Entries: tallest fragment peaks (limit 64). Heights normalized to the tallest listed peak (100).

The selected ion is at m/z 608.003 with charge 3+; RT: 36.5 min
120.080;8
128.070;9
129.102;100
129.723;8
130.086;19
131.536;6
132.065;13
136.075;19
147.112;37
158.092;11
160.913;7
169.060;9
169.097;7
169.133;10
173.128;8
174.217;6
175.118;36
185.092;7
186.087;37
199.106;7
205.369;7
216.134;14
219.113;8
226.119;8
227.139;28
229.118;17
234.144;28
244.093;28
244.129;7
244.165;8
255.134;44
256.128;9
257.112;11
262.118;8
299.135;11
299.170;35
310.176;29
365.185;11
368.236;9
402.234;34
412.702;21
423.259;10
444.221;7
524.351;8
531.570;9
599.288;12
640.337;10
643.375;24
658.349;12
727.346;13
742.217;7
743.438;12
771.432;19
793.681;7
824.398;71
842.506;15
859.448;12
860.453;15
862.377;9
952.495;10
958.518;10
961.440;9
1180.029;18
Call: [Carbamidomethyl]-RTEITIVKPQESAHR
Confidence: 50%
Alternative assignments: RTE[Carbamidomethyl]ITIVKPQESAHR - 15%; anything else - 35%
Observed mass: 1820.987 Da
Annotated peaks (best match): {"158.092": "b2++", "175.118": "y1", "412.702": "y7++", "444.221": "b3", "599.288": "y5", "640.337": "b5-H2O", "658.349": "b5", "727.346": "y6", "743.438": "a6", "771.432": "b6", "824.398": "y7", "952.495": "y8"}

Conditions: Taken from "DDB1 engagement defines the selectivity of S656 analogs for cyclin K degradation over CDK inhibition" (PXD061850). Source species: Homo sapiens. Sample details: strain: OCI-AML5; material: cells. Digest: trypsin. Spectra were acquired by HCD fragmentation; the instrument was Q Exactive HF.